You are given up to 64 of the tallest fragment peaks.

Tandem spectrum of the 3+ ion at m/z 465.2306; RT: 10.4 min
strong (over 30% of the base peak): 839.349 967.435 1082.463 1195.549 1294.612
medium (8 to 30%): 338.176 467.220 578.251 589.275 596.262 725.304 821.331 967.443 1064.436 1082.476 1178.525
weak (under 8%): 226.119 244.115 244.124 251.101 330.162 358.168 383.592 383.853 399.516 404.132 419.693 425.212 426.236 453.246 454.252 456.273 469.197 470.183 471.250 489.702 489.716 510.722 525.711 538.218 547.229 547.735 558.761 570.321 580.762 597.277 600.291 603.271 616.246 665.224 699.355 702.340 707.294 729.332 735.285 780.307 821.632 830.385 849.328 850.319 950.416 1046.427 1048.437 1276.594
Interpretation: VVIDKNEEEYR
Posterior probability: 99%
Elemental formula: C60H96N16O22 | Theoretical neutral mass: 1392.6885 Da | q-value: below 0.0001 | Order taken from the database: Y10-R11
Peak labels:
* 1195.549 = y9
* 1294.612 = y10
* 839.349 = y6
* 725.304 = y5
* 1178.525 = y9-NH3
* 1064.436 = y8-H2O
* 596.262 = y4
* 338.176 = y2
* 589.275 = y9-H2O²⁺
* 467.220 = y3
* 821.331 = y6-H2O
* 1082.476 = y8
* 967.443 = y7
* 578.251 = y4-H2O
* 950.416 = y7-NH3
* 1276.594 = y10-H2O
* 707.294 = y5-H2O
* 471.250 = internal IDKN
* 358.168 = internal DKN

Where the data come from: Proteins were subjected to digestion with trypsin.